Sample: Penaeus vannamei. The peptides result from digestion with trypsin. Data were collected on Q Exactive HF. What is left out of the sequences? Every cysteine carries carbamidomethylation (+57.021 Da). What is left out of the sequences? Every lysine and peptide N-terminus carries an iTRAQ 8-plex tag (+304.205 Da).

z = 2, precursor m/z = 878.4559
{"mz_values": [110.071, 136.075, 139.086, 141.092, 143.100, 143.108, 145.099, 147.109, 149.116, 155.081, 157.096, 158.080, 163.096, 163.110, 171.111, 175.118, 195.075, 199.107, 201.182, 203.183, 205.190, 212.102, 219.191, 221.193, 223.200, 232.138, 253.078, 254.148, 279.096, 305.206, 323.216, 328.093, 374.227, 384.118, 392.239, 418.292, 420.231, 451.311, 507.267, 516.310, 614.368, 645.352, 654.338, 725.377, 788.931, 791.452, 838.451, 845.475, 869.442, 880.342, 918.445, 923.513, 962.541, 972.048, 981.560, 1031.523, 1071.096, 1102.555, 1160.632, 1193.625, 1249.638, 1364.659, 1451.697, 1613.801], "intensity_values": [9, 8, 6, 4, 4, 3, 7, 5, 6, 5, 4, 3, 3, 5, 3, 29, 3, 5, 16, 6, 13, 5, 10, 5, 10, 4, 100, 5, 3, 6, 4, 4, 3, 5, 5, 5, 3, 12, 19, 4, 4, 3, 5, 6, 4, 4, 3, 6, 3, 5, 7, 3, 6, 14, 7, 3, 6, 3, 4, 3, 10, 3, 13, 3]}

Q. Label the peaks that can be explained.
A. 175.118 -> y1, 516.310 -> y4, 645.352 -> y5, 918.445 -> y8, 1031.523 -> y9, 1102.555 -> y10, 1249.638 -> y11, 1364.659 -> y12, 392.239 -> b1, 507.267 -> b2, 654.338 -> b3, 725.377 -> b4, 838.451 -> b5, 869.442 -> precursor-H2O 2+

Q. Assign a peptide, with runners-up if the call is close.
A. SDFALGSEELLDR
Confidence: 0.99

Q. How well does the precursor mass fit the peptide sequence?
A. The calculated value is m/z 878.4570, and the resulting error is -1.2 ppm.

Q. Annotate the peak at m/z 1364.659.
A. Ion y12 is the peak at m/z 1364.659: the last 12 residues (DFALGSEELLDR), charge 1+.

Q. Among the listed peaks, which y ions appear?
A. y1, y4, y5, y8, y9, y10, y11 and y12.

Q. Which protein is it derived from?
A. Putative poly(A) polymerase (C7M84_000331, A0A423TWW1), residues 428 to 440.